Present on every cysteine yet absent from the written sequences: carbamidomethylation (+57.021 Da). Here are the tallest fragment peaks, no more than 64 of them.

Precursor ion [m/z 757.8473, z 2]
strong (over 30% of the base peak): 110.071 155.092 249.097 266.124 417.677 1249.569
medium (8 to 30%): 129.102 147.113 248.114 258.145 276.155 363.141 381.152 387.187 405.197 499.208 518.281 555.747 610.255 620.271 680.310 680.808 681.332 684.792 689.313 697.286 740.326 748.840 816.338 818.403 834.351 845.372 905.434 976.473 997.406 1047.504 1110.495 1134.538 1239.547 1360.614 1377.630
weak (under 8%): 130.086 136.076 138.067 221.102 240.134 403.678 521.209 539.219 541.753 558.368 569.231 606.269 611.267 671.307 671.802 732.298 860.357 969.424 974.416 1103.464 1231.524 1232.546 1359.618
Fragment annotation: 147.113 = y1 +K, 276.155 = y2 +E, 405.197 = y3 +E, 518.281 = y4 +I, 818.403 = y6 +HY, 905.434 = y7 +S, 976.473 = y8 +A, 1047.504 = y9 +A, 1134.538 = y10 +S, 1249.569 = y11 +D, 1377.630 = y12 +Q, 689.313 = y12++, 266.124 = b2 +HQ, 381.152 = b3 +D, 539.219 = b5 +SA, 610.255 = b6 +A, 697.286 = b7 +S, 834.351 = b8 +H, 417.677 = b8++, 997.406 = b9 +Y, 499.208 = b9++, 1110.495 = b10 +I, 555.747 = b10++, 1239.547 = b11 +E, 620.271 = b11++, 684.792 = b12++ +E, 129.102 = y1-H2O, 130.086 = y1-NH3, 258.145 = y2-H2O, 387.187 = y3-H2O, 1232.546 = y11-NH3, 1359.618 = y12-H2O, 1360.614 = y12-NH3, 680.310 = y12-H2O++, 680.808 = y12-NH3++, 248.114 = b2-H2O, 249.097 = b2-NH3, 363.141 = b3-H2O, 521.209 = b5-H2O, 816.338 = b8-H2O, 611.267 = b11-H2O++, 748.840 = precursor-H2O++, 110.071 = imm H, 136.076 = imm Y
Sequence: HQDSAASHYIEEK (99%)
Modified residues: none
Elemental formula: C64H95N19O24
Calculated mass: 1513.6797 Da
Precursor mass error: +0.2 ppm
Matched intensity: 85%
Cleavages seen: 12 of 12
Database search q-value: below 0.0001
Protein match: Ferritin (100122197, A0A7M7R1Q0)
Residues whose order the peaks leave open: none

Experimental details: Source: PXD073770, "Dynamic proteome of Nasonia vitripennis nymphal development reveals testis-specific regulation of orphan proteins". Species of origin: Nasonia vitripennis. The digest was prepared with trypsin. Instrument = Q Exactive HF.